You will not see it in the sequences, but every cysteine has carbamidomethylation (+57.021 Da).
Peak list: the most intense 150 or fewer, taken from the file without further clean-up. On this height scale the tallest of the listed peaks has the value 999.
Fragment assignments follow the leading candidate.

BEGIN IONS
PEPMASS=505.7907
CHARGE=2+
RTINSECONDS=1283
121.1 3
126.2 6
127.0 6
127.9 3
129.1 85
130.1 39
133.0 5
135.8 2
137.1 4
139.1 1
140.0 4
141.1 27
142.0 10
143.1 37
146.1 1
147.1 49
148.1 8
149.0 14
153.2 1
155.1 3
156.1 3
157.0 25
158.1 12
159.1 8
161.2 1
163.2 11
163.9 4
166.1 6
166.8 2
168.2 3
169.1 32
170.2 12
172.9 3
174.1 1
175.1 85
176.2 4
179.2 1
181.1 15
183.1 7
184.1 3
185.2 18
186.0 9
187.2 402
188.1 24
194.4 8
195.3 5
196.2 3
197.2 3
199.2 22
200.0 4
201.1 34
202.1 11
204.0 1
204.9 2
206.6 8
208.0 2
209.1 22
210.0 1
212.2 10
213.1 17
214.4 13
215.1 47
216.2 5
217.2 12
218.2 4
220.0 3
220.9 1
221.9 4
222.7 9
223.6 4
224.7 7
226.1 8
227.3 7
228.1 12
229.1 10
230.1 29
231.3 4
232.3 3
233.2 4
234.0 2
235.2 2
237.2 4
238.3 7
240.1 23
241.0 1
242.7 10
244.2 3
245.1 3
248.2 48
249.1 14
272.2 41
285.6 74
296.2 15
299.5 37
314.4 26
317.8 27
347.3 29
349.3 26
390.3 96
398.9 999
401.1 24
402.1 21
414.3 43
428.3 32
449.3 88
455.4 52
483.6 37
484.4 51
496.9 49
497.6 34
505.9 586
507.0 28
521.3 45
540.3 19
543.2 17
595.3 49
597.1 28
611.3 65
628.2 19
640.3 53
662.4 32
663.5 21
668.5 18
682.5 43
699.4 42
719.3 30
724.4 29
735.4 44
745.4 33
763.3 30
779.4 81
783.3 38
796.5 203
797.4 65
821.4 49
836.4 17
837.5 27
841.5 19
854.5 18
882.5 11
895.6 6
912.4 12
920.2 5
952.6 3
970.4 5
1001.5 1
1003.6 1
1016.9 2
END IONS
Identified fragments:
175.1 y1+
272.2 y2+
428.3 y3+
699.4 y6+
796.5 y7+
398.9 y7++
215.1 b2+
157.0 y1-H2O+
611.3 y5-NH3+
779.4 y7-NH3+
187.2 a2+
797.4 y7+ isotope
Rank 1: TLPAAERPR - 99%
Formula: C43H75N15O13
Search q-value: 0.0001
Observed mass: 1009.567 Da
Residues whose order the peaks leave open: T1-L2, A4-E6

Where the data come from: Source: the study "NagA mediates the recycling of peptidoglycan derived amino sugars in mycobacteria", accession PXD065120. organism=Mycolicibacterium smegmatis. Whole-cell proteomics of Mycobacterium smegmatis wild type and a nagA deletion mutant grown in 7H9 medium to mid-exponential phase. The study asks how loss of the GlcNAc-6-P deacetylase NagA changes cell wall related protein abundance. Peptides were generated by digestion with trypsin. The spectra were recorded on Orbitrap Fusion. Fragment masses are of low resolution, good to about 0.5 m/z.